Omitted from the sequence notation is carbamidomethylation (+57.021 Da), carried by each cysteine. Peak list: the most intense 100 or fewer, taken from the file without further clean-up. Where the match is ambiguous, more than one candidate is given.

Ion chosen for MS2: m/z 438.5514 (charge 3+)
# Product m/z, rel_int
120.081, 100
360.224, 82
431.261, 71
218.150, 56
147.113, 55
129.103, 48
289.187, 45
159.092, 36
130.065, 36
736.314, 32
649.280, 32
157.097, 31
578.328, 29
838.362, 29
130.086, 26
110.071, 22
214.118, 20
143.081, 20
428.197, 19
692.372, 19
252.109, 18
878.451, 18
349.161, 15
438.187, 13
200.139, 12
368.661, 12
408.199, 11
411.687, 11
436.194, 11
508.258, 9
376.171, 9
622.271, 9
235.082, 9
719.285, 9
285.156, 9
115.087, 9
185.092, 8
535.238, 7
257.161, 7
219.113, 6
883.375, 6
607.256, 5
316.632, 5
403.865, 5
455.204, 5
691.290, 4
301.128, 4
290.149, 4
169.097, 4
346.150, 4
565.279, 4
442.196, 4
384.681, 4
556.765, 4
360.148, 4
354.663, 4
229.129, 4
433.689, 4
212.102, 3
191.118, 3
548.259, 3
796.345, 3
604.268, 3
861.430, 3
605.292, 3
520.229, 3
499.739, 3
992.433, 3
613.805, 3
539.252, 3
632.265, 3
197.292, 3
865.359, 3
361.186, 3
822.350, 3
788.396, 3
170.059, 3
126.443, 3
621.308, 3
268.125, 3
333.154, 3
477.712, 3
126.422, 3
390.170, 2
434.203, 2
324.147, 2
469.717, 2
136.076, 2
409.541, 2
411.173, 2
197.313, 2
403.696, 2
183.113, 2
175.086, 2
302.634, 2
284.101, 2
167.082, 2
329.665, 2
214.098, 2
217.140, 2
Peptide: SPNHWNFAAAAK
Assignment confidence: 0.99
Precursor mass error: +0.8 ppm
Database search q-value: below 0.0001
Protein: Peptidase M20 dimerisation domain-containing protein (SMACR_06937, A0A8S8ZS56)
Residues: 444-455
Measured neutral mass: 1312.632 Da
Peptide ends: one end was not made by the enzyme
Order not shown by the fragments: none
Peak labels:
- imm H, 110.07
- internal AA-CO, 115.09
- imm F, 120.08
- y1-H2O, 129.10
- y1-NH3, 130.09
- internal AA, 143.08
- y1, 147.11
- a2, 157.10
- imm W, 159.09
- b2-H2O, 167.08
- b2, 185.09
- internal FA-CO, 191.12
- y2-H2O, 200.14
- internal PN, 212.10
- internal AAA, 214.12
- y2, 218.15
- internal FA, 219.11
- internal NH, 252.11
- internal AAAA, 285.16
- y3, 289.19
- internal FAA, 290.15
- internal WN, 301.13
- b5-H2O^2+, 302.63
- internal HW, 324.15
- internal NFA, 333.15
- internal PNH, 349.16
- b6-NH3^2+, 360.15
- y4, 360.22
- internal FAAA, 361.19
- b6^2+, 368.66
- a4, 408.20
- y11^3+, 409.54
- y5, 431.26
- b4, 436.19
- internal NHW, 438.19
- b7^2+, 442.20
- b8^2+, 477.71
- y9-NH3^2+, 499.74
- y9^2+, 508.26
- internal PNHW, 535.24
- y10-NH3^2+, 556.77
- y10^2+, 565.28
- y6, 578.33
- y11-NH3^2+, 605.29
- y11^2+, 613.81
- b5, 622.27
- internal PNHWN, 649.28
- y7, 692.37
- b6-NH3, 719.29
- b6, 736.31
- y8-NH3, 861.43
- y8, 878.45
- b7, 883.38

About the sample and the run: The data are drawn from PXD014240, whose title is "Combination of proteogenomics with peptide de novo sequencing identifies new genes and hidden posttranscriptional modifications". The sample was prepared from Sordaria macrospora. Sample details: strain: R19027 (wild type); genotype: wild type; genome: PRJNA391581; material: mycelium; time: 7 days; medium: BMM liquid medium; method: trypsin digestion, pH 8. Protease for the digest: trypsin.